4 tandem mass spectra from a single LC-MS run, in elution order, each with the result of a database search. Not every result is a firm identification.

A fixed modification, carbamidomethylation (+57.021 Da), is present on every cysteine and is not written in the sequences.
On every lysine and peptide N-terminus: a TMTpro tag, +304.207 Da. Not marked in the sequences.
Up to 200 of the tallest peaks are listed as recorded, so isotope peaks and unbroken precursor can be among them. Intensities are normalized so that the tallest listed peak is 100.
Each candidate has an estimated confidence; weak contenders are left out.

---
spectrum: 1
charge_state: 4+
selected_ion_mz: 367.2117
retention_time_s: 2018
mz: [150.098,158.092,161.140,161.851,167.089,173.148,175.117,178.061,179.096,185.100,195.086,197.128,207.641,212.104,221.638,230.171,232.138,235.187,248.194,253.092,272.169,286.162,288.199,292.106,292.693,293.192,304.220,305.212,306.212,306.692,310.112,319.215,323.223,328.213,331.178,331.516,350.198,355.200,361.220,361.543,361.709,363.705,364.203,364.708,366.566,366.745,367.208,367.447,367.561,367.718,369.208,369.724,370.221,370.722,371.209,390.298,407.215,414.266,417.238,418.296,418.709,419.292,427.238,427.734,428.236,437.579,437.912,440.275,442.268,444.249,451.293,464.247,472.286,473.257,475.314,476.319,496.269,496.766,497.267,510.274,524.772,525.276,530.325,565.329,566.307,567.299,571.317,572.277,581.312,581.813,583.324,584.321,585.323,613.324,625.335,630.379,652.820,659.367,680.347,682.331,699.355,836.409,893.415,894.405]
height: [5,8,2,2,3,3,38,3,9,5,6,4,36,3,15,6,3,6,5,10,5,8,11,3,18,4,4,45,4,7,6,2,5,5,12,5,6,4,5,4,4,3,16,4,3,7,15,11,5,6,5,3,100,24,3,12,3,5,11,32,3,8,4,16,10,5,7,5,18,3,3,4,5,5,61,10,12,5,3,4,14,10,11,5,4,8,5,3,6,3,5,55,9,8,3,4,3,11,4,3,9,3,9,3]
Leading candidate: unknown

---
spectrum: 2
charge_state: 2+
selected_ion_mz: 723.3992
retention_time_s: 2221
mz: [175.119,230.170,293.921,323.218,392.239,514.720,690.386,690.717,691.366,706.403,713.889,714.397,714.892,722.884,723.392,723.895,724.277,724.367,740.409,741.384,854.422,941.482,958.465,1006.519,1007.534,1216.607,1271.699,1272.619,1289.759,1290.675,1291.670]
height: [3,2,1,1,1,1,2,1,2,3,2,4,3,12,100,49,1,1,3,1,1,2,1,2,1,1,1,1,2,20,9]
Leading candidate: SISNPPGSNLR 75%
Ions assigned: 714.397: prec-H2O++, 706.403: b4, 740.409: y7, 714.892: prec-H2O++ isotope, 175.119: y1, 941.482: y9, 392.239: b1, 1271.699: b10

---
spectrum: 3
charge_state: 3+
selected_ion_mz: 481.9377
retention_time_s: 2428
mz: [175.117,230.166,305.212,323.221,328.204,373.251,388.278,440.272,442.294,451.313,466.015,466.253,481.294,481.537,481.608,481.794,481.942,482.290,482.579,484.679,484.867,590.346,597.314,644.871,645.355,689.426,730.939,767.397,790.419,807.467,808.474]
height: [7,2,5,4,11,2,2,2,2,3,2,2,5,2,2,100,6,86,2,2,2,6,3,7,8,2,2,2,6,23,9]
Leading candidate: none found

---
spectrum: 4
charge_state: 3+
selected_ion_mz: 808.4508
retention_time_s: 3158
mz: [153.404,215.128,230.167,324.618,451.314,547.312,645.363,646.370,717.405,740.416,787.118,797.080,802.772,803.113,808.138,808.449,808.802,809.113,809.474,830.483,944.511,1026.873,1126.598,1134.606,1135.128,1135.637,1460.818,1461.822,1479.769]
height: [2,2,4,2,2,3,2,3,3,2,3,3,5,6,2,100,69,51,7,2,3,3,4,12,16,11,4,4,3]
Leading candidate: no reliable match

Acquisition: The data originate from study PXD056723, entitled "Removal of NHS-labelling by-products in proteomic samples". Species listed for the study: Homo sapiens and Bos taurus. Conditions of this sample: strain: Expi293; material: cell line tryptic peptides; treatment: Tris quench. The protease used was trypsin. Instrument: Orbitrap Ascend; fragmentation: HCD.